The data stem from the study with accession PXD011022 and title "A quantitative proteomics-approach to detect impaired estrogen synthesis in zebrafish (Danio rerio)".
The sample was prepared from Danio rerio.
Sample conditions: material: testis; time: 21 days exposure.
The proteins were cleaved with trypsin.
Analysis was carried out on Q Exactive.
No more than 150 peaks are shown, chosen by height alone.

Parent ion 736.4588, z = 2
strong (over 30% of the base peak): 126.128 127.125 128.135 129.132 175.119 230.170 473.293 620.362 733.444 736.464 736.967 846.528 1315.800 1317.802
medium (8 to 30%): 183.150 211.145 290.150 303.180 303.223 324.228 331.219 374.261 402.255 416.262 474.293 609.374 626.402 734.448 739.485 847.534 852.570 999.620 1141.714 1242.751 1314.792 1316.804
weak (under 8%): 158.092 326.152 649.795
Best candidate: (tmt)-TAAFLLPILQR, 99%
Mods: a TMT 6/10/11-plex tag on the N-terminus
Molecular formula: C67[13C]4H119N16[15N]O16
Calculated mass: 1470.9125 Da
Error: -6.4 ppm
Share of listed intensity explained: 85%
Species: Danio rerio
Ions assigned:
tag reporter: 126.128
tag reporter: 127.125
tag reporter: 128.135
tag reporter: 129.132
y1-NH3: 158.092
y1: 175.119
LP-CO internal: 183.150
LP internal: 211.145
tag ion: 230.170
AAF internal: 290.150
y2: 303.180
a1: 303.223
LLP internal: 324.228
b1: 331.219
a2: 374.261
b2: 402.255
y3: 416.262
b3: 473.293
b3 M+1: 474.293
y5-NH3: 609.374
b4: 620.362
y5: 626.402
b5: 733.444
b5 M+1: 734.448
p++: 736.464
p++ M+1: 736.967
y6: 739.485
b6: 846.528
b6 M+1: 847.534
y7: 852.570
y10: 1141.714